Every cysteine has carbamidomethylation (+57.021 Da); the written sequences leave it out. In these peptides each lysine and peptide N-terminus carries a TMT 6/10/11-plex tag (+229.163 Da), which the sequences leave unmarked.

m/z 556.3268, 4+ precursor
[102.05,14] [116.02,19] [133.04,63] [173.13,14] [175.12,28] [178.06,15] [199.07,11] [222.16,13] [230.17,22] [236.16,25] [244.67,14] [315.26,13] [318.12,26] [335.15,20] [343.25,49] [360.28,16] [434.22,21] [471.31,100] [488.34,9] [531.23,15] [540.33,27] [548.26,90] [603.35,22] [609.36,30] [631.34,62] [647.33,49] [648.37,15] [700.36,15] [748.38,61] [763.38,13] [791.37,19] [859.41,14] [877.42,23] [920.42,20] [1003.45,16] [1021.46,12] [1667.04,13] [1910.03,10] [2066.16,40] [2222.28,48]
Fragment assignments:
mz,ion
175.12,y1
2222.28,precursor
230.17,tag ion
Best match: FDGKKPNTLGSNTR (tentative, 60%)
Measured neutral mass: 2221.278 Da

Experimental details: The sample derives from Homo sapiens. Experimental condition: material: esophageal biopsy; multiplexed: Barrett's esophagus, paired adjacent normal and non-Barrett's control biopsies. Digestion protease: trypsin. These spectra were measured on Q Exactive HF-X. These are deconvoluted peaks, so an ion of higher charge, the precursor included, can appear at its 1+ m/z.